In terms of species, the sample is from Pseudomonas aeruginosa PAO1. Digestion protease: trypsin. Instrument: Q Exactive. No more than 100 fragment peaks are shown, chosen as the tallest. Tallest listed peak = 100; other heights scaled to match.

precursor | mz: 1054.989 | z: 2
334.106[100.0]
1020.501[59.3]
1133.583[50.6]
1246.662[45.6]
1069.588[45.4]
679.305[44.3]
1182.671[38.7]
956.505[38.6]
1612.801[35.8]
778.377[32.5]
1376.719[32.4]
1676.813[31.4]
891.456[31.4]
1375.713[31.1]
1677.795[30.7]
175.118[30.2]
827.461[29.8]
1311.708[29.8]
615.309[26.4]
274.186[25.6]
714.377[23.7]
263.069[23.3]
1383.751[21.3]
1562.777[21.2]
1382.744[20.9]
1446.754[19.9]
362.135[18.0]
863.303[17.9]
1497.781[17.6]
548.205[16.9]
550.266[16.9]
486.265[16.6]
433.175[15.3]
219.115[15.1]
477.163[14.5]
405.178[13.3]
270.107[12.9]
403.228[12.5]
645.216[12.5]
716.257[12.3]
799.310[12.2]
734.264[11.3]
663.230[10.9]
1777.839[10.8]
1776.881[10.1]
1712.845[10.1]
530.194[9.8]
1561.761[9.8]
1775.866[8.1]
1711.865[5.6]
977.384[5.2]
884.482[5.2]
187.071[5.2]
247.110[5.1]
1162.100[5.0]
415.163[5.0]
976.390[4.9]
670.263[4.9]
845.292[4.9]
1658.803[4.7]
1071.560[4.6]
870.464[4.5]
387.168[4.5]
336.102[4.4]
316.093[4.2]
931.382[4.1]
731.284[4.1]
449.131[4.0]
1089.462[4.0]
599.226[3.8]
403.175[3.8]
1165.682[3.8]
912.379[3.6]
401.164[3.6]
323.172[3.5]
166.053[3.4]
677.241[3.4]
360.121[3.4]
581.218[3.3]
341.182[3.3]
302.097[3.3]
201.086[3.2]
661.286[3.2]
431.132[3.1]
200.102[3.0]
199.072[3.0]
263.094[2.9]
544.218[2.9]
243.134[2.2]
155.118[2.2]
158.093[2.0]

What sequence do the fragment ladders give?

Taking the precursor at m/z 1054.989 with its charge of 2+, we get a neutral mass of 2107.963 Da.

y series from the C-terminal end, starting value H2O + H+ (19.018):
y1 175.118: +156.100 = R
y2 274.186: +99.068 = V
y3 403.228: +129.042 = E
y4 550.266: +147.038 = M(+15.99)
y5 679.305: +129.039 = E
y6 778.377: +99.072 = V
y7 891.456: +113.079 = L/I
y8 1020.501: +129.045 = E
y9 1133.583: +113.082 = L/I
y10 1246.662: +113.079 = L/I
y11 1375.713: +129.051 = E
y12 1446.754: +71.041 = A
y14 1676.813: +230.059 = tentatively D + D
y15 1775.866: +99.053 = V
End of the y ladder to MH+: 333.10 = a gap that could be M(+15.99) + W

b series (read from the N-terminus; start 1.007, a proton):
b 187.071: +186.064 = a gap that could be W, or A + D, or E + G
b 334.106: +147.035 = M(+15.99)
b 433.175: +99.069 = V
b 548.205: +115.030 = D
b 663.230: +115.025 = D
b 734.264: +71.034 = A
b 863.303: +129.039 = E
b 976.390: +113.087 = L/I
b 1089.462: +113.072 = L/I

Together the steps give (186.064 Da)M(+15.99)VDDAELLELVEM(+15.99)EVR, with each open stretch written as its mass. Leu and Ile weigh the same, so both are written L.

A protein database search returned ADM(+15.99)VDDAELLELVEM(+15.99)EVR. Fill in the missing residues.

The gap of 186.064 is AD, calculated 186.064.
Calculated mass 2107.965 Da; observed 2107.963 Da.

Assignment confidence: 99%
Marked peaks: y1-17 158.093; y1 175.118; b2 187.071; internal AE 201.086; internal M(+15.99)V-28 219.115; internal EL 243.134; internal M(+15.99)V 247.110; internal DM(+15.99) 263.069; b3-64 270.107; y2 274.186; internal DDA 302.097; b3-18 316.093; b3 334.106; internal DM(+15.99)V 362.135; internal VDDA 401.164; y3 403.228; a4 405.178; b4-18 415.163; b4 433.175; internal DM(+15.99)VD 477.163; y4-64 486.265; b5-18 530.194; b5 548.205; y4 550.266; b6-64 599.226; y5-64 615.309; b6-18 645.216; y5-18 661.286; b6 663.230; b7-64 670.263; y5 679.305; y6-64 714.377; b7-18 716.257; b7 734.264; y6 778.377; b8-64 799.310; y7-64 827.461; b8-18 845.292; b8 863.303; y7 891.456; y8-64 956.505; b9 976.390; b9 isotope 977.384; y8 1020.501; y9-64 1069.588; b10 1089.462; y9 1133.583; y10-64 1182.671; y10 1246.662; y11-64 1311.708; y11 1375.713; y11 isotope 1376.719; y12-64 1382.744; y12-64 isotope 1383.751; y12 1446.754; y13-64 1497.781; y13 1561.761; y14-64 1612.801; y14-18 1658.803; y14 1676.813; y15-64 1711.865; y15 1775.866; y15 isotope 1776.881